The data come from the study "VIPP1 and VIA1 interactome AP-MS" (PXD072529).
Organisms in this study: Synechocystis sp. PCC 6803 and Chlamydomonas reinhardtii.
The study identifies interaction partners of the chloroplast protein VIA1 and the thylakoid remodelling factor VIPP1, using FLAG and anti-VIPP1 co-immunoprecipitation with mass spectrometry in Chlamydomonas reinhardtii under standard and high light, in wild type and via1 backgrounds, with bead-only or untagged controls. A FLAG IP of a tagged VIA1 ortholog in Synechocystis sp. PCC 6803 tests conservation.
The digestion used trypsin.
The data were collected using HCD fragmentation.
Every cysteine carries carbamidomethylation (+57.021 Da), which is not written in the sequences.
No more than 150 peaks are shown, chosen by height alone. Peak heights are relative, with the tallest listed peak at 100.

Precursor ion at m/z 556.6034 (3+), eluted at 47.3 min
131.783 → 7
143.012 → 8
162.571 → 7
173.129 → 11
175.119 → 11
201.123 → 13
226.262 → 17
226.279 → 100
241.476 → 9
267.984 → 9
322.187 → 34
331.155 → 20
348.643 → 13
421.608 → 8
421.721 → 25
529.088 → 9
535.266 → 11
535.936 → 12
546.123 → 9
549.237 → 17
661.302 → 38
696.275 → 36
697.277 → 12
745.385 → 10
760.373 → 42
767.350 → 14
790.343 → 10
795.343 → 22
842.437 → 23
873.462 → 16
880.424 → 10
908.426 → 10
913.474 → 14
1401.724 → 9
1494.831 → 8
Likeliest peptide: RYDGGM(ox)VLVSHDFR - secure
Modifications: oxidation on M6; Chemical formula: C72H110N22O22S; Monoisotopic mass: 1666.7886 Da; Error: -0.1 ppm; Matched intensity: 47%; Cleavages seen: 7 of 13; Precursor neutral mass: 1666.788 Da; Residues the ladder does not order: R1-G5, S10-D12
Interpreted peaks: y1+ at 175.119, y2+ at 322.187, y5++ at 331.155, b6++ at 348.643, prec-CH4SO+++ at 535.266, b5+ at 549.237, y5+ at 661.302, b6+ at 696.275, b6+ isotope at 697.277, y6+ at 760.373, a7+ at 767.350, b7+ at 795.343, y7+ at 873.462, b8+ at 908.426